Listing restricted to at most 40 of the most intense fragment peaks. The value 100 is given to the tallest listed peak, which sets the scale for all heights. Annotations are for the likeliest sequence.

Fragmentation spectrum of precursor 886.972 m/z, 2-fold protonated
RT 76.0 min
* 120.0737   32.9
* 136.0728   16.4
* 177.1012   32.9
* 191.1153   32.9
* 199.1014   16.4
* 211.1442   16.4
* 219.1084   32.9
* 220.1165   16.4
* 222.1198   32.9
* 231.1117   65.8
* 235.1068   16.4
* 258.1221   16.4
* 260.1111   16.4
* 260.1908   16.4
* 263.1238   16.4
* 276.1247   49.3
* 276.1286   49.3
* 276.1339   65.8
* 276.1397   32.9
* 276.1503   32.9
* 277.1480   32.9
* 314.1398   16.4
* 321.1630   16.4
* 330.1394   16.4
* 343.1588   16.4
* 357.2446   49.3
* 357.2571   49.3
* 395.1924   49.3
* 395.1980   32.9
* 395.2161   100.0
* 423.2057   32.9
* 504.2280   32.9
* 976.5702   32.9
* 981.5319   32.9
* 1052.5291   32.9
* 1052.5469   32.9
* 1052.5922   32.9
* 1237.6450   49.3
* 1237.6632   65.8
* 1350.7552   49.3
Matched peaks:
y3	357.2446
y9	981.5319
y10	1052.5469
y12	1237.6450
b3	276.1339
b4	423.2057
b3-H2O	258.1221
a2	191.1153
Imm-Y	136.0728
Ranked matches:
1) FAGFIGQAYTTGTTPLK	strong
Modified residues: none | Chemical formula: C83H125N19O24 | Theoretical neutral mass: 1771.9145 Da | Bond coverage: 6 of 16

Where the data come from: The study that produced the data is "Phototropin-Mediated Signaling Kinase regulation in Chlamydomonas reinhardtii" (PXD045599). Derived from Chlamydomonas reinhardtii. The protease used was trypsin. Note that the instrument was TripleTOF 5600.